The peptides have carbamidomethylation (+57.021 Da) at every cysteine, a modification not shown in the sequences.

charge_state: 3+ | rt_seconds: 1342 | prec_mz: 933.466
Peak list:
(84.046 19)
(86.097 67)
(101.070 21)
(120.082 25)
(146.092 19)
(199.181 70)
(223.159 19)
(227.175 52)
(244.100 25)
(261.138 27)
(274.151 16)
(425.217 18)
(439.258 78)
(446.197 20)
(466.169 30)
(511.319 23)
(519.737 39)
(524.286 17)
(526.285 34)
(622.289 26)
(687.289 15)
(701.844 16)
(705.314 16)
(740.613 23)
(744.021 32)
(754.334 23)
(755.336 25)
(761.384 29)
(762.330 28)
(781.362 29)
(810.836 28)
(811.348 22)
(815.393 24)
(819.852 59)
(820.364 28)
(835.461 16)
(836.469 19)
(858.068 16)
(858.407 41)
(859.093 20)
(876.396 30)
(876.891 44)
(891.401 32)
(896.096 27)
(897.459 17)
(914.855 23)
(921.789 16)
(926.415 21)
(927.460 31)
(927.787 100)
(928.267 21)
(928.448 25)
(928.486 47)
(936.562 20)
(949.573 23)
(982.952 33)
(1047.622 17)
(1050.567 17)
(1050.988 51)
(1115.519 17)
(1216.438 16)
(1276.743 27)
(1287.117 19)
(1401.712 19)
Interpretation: IIETLQHIVLN(deam)NQQDFHDDVSYR
Probability correct: 80%
Runners-up: IIETLQHIVLNN(deam)QQDFHDDVSYR (prob. 15%)
These differ only in where the modification sits.
Observed mass: 2797.376 Da
Annotation (best match): 425.217 y3; 524.286 y4; 754.334 y6; 891.401 y7; 446.197 y7^2; 519.737 y8^2; 705.314 y11^2; 762.330 y12^2; 819.852 y13^2; 876.396 y14^2; 1050.988 y17^2; 227.175 b2; 835.461 b7; 1047.622 b9; 622.289 y5-NH3; 810.836 y13-H2O^2; 439.258 b4-H2O; 199.181 a2; 927.460 precursor-H2O^3; 927.787 precursor-NH3^3; 86.097 immonium L/I; 101.070 immonium Q; 120.082 immonium F; 876.891 y14^2 M+1

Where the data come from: Proteins were cut into peptides with trypsin. How were the ions fragmented? By CID.